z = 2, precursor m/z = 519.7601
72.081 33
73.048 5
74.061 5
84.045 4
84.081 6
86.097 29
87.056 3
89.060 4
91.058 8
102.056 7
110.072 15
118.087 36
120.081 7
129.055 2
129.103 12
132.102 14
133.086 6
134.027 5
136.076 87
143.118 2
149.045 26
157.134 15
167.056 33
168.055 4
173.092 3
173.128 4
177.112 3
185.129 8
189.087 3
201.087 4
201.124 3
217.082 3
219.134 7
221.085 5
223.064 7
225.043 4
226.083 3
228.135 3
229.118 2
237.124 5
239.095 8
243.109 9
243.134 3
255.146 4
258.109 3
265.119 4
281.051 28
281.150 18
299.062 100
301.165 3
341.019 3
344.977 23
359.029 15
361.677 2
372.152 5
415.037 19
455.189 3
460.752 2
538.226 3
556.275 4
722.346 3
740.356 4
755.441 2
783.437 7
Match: ALNQETTYV [near certain, 98%]
PTMs: none
Formula: C45H71N11O17
Precursor mass error: +2.6 ppm
Matched intensity: 37%
Cleavages seen: 5 of 8
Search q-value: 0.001
Source protein: GPN-loop GTPase 1 (GPN1, Q9HCN4)
Residues: 212-220
Measured neutral mass: 1037.506 Da
Order not shown by the fragments: A1-L2, Q4-E5
Ion assignments: 72.081 immonium V | 74.061 immonium T | 84.045 immonium E-H2O | 86.097 immonium L/I | 87.056 immonium N | 102.056 immonium E | 118.087 y1 | 136.076 immonium Y | 157.134 a2 | 185.129 b2 | 281.150 y2 | 372.152 int. NQE | 556.275 b5 | 722.346 y6-H2O | 740.356 y6

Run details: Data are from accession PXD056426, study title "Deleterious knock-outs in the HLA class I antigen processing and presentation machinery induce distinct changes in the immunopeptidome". Species sampled: Homo sapiens. Sample details: strain: HAP1; material: cultured cells; extract: HLA class I immunopeptides (W6/32 immunoprecipitation). The peptides went into the measurement without being digested by a protease. How were the spectra acquired? On Q Exactive HF, using HCD.